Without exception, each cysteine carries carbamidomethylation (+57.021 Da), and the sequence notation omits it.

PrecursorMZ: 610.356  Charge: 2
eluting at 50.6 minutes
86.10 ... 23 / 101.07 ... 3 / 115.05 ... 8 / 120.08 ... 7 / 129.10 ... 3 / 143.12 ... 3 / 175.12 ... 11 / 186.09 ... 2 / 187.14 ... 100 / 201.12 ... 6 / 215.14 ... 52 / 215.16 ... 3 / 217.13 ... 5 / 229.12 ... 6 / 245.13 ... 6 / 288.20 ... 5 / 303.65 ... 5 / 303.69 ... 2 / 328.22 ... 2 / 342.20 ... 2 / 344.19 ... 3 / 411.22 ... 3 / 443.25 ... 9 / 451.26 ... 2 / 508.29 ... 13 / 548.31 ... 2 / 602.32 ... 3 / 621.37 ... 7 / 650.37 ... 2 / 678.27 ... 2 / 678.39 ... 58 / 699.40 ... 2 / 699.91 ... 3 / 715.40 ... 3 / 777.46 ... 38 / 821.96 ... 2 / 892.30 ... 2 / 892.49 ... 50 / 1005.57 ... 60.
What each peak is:
| m/z | ion |
|---|---|
| 86.10 | Imm-L/I |
| 175.12 | y1+ |
| 187.14 | a2+ |
| 201.12 | LD-CO internal |
| 215.14 | b2+ |
| 229.12 | LD internal |
| 288.20 | y2+ |
| 328.22 | b3+ |
| 342.20 | LLD internal |
| 443.25 | b4+ |
| 451.26 | y3+ |
| 508.29 | y4+ |
| 621.37 | y5+ |
| 678.39 | y6+ |
| 777.46 | y7+ |
| 892.49 | y8+ |
| 1005.57 | y9+ |
Call: TLLDVGLGYIR
Confidence: 99%
Modified residues: none; Molecular formula: C56H94N14O16; Theoretical neutral mass: 1218.6972 Da; Explained intensity: 86%; Cleavages seen: 9 of 10; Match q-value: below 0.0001; Order not shown by the fragments: T1-L2

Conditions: In terms of species, the sample is from Burkholderia sp. H5.7(2011). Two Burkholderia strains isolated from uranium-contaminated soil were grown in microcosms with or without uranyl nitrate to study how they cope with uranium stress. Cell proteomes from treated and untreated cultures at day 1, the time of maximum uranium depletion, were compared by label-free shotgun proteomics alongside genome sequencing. Recorded for this sample: strain: SRS-46; genome: SAMN08567954; material: cells; treatment: untreated (no uranium); dose: 0 µM uranium; time: 1 day; medium: 4 M medium with 0.04% yeast extract. Digestion protease: trypsin. Acquisition instrument: Q Exactive.